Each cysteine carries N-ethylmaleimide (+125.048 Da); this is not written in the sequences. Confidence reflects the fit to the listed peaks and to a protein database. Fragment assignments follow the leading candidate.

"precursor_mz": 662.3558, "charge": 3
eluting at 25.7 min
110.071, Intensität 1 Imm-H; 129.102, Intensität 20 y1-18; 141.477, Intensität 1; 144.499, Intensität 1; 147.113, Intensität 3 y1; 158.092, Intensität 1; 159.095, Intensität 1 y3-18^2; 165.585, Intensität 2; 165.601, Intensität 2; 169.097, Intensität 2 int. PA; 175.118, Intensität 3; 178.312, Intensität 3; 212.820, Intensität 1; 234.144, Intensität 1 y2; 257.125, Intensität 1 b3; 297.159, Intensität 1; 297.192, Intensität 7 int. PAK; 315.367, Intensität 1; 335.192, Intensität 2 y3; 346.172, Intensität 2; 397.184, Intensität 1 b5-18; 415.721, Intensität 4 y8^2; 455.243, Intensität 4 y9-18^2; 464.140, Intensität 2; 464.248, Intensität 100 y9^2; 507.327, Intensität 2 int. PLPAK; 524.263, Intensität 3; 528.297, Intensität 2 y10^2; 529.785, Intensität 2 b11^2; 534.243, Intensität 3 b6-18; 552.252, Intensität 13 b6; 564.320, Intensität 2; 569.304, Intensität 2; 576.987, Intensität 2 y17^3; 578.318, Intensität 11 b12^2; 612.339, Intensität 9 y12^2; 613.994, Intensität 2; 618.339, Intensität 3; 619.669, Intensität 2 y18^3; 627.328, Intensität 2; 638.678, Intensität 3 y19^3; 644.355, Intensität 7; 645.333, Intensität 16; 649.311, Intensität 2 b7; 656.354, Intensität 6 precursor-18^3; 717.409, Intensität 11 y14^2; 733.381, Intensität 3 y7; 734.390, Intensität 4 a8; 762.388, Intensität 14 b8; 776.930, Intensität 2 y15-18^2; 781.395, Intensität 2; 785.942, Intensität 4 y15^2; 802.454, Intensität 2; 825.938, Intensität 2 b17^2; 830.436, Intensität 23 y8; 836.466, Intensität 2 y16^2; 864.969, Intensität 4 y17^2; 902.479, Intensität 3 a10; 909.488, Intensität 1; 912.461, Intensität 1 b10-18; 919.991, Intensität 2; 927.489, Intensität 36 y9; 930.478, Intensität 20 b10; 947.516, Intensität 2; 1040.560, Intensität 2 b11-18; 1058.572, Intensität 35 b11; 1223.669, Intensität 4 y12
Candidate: AGQGTHPLPAKPPAQAQTSK
Confidence: confident, 99%
Other possibilities: none
Modifications: none | Elemental formula: C86H141N27O27 | Precursor mass error: -1.7 ppm | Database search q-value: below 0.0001 | Measured neutral mass: 1984.046 Da | Residues whose order the peaks leave open: P9-A10, A14-Q17

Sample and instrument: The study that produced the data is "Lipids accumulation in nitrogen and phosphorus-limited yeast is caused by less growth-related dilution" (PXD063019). Species listed for the study: Yarrowia lipolytica and Rhodotorula toruloides. Sample conditions: strain: IFO0880; material: cells; method: label-free data-dependent acquisition, Orbitrap Fusion Lumos. Proteolysis was carried out with trypsin. These are HCD spectra.